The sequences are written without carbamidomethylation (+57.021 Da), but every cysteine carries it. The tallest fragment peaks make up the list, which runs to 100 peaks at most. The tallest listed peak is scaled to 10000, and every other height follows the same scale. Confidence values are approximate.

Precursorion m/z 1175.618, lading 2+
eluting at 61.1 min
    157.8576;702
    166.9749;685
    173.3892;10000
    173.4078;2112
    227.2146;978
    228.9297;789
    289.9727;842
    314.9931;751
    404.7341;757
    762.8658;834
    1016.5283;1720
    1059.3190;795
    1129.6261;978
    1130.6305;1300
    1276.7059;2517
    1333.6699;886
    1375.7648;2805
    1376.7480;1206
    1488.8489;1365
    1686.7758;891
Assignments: y10 1129.6261 | y11 1276.7059 | y12 1375.7648 | y13 1488.8489 | y10 iso1 1130.6305
Leading candidate: FGLEGAESAIVFLTEVLNEGVR [tentative, 60%]
Neutral mass: 2349.221 Da

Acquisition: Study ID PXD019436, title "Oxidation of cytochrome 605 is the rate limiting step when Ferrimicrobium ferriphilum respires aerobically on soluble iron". The analysed material came from Ferrimicrobium acidiphilum DSM 19497. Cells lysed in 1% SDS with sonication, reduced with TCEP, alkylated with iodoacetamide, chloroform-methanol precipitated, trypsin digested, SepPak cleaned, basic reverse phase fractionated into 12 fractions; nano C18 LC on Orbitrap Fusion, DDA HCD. Conditions of this sample: run type: fraction series; strain: DSM 19497; material: cells; fraction: basic reverse phase fraction 06. Digest: trypsin. The fragmentation method was HCD, and the measurements were made on Orbitrap Fusion.